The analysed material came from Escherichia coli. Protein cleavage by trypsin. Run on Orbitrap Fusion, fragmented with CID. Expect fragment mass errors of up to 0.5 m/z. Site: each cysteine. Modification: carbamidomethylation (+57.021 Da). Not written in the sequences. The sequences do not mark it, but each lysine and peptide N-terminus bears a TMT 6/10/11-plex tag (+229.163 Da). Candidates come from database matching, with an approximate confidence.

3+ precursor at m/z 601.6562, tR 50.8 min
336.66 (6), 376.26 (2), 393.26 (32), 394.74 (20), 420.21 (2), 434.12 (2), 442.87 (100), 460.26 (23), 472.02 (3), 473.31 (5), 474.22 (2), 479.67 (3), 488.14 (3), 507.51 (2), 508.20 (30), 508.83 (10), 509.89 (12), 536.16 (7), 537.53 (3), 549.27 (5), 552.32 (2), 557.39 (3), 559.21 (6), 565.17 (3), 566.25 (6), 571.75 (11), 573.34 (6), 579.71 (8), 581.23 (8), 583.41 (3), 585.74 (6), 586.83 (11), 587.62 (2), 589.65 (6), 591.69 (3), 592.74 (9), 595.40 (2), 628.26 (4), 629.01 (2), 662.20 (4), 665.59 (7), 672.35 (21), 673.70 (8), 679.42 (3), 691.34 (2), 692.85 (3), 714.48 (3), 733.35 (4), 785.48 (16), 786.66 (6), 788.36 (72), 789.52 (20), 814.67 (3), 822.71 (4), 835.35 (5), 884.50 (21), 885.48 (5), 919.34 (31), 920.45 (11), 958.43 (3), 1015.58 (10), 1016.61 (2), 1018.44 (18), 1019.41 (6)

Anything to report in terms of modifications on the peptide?
No reportable modification.

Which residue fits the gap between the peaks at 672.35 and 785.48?
Difference 113.13, in line with leucine or isoleucine (L/I) (residue mass 113.08).

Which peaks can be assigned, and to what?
{"691.34": "y_6", "788.36": "y_7 +P", "394.74": "y_7^2", "919.34": "y_8 +M", "460.26": "y_8^2", "1018.44": "y_9 +V", "509.89": "y_9^2", "566.25": "y_10^2 +L", "672.35": "b_5", "785.48": "b_6 +L", "393.26": "b_6^2", "884.50": "b_7 +V", "442.87": "b_7^2", "1015.58": "b_8 +M", "508.20": "b_8^2", "786.66": "b_6 isotope", "789.52": "y_7 isotope", "885.48": "b_7 isotope", "920.45": "y_8 isotope", "1016.61": "b_8 isotope", "1019.41": "y_9 isotope"}

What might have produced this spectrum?
GSANILVMPNMEAAR
Estimated confidence: 0.99